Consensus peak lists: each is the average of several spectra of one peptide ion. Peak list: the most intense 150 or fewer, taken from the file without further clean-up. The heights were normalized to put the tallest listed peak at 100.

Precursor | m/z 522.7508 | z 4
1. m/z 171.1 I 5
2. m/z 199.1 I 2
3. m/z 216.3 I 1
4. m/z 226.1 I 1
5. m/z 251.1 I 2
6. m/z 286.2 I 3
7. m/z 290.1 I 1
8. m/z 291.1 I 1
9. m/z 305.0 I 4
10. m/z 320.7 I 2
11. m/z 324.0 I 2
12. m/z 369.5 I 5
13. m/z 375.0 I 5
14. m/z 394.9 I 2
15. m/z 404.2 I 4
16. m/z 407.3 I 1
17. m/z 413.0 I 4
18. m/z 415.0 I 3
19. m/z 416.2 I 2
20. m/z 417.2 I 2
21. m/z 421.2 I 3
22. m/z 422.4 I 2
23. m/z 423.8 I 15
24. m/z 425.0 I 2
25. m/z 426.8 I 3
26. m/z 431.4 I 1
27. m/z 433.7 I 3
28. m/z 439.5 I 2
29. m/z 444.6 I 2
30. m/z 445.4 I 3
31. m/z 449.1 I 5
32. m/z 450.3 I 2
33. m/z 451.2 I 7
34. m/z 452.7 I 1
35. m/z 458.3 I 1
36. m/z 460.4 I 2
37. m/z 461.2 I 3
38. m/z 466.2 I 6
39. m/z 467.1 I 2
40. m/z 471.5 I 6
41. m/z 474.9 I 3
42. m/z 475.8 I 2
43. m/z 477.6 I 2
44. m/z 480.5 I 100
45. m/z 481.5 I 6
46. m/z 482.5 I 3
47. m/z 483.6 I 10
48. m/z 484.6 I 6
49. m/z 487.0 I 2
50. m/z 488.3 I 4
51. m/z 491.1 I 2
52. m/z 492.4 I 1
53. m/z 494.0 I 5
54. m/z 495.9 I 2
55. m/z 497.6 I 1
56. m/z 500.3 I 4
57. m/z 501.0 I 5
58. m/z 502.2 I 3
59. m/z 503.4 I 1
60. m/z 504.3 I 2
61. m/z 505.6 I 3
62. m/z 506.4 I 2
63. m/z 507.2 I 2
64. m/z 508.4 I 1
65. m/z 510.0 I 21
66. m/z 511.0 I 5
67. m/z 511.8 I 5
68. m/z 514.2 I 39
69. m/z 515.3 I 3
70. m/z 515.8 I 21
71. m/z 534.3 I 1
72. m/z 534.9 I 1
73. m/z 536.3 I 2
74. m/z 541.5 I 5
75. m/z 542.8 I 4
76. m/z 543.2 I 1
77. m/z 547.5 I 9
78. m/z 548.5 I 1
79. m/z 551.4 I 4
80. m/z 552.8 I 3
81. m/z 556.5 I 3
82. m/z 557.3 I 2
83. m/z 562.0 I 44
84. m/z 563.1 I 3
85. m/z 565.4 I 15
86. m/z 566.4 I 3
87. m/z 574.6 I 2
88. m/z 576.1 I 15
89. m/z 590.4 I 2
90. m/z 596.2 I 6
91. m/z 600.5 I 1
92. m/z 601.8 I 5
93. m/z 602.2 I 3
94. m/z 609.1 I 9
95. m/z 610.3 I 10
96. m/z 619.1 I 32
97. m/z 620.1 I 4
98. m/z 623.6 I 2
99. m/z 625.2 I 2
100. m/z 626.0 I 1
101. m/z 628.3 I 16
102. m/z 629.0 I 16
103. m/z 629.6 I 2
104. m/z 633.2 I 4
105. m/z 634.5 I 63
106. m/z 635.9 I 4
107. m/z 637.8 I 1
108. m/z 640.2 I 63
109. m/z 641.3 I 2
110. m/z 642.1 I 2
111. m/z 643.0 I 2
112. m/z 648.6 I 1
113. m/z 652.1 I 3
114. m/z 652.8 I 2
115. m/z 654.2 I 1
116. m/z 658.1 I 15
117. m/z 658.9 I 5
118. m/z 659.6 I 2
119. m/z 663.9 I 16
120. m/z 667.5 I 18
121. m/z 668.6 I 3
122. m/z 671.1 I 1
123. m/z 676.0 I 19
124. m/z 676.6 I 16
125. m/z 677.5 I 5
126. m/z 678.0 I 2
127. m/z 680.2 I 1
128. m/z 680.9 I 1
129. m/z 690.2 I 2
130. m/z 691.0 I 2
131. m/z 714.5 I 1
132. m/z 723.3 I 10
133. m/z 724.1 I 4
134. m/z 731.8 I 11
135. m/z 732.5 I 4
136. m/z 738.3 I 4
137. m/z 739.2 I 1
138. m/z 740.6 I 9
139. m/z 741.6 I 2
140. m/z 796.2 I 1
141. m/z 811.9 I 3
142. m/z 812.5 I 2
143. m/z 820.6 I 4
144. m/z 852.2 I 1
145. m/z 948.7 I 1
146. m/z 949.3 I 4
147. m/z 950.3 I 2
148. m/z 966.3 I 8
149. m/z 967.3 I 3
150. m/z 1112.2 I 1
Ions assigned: 171.1 [b2], 423.8 [y7 2+], 480.5 [y8 2+], 483.6 [b8 2+], 562.0 [y9 2+], 565.4 [b9 2+], 610.3 [y10-NH3 2+ or y10-H2O 2+], 619.1 [y10 2+], 640.2 [y15 3+], 663.9 [y16 3+], 667.5 [y11-H2O 2+], 676.6 [y11 2+], 731.8 [y12-H2O 2+], 966.3 [b8], 967.3 [b8 M+1]
Peptide call: VANYC[+57.0215]EDNYLQATDKRK [firm, 99%]
Formula: C88H138N26O31S
Calculated mass: 2086.9742 Da

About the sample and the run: The specimen is from Rattus norvegicus. The method of fragmentation was CID. The fragment scans are low resolution (about ±0.5 m/z).